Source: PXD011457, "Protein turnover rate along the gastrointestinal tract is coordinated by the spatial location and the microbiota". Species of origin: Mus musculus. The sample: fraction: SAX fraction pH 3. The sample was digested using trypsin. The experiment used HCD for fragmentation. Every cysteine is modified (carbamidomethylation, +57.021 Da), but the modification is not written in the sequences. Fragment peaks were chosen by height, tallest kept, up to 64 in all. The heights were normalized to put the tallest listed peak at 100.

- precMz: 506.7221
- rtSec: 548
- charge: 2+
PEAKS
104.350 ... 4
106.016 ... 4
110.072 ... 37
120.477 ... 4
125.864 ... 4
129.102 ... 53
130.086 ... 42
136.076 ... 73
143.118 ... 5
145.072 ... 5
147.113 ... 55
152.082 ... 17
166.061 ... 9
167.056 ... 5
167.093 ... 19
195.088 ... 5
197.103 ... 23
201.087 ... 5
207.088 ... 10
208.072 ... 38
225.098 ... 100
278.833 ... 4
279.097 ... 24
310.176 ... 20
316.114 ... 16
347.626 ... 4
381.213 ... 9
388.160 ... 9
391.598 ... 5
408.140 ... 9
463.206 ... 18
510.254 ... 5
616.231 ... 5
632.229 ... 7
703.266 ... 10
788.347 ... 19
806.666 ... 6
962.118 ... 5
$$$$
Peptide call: SHYDEAYK, confident
Mods: none; Chemical formula: C45H61N11O16; Monoisotopic mass: 1011.4298 Da; Precursor mass error: -0.1 ppm; Bonds covered: 7 of 7; From protein: Amyloid protein-binding protein 2 (Appbp2, Q9DAX9); Observed mass: 1011.430 Da; Stretches of unproven order: none
Matched peaks: 225.10: b2, 136.08: imm(Y), 147.11: y1, 129.10: y1-H2O, 130.09: y1-NH3, 110.07: imm(H), 279.10: int(YD), 197.10: a2, 310.18: y2, 788.35: y6, 463.21: y7++, 316.11: int(DEA), 207.09: b2-H2O, 703.27: b6, 408.14: int(YDE), 381.21: y3, 388.16: b3, 632.23: b5, 201.09: int(EA), 510.25: y4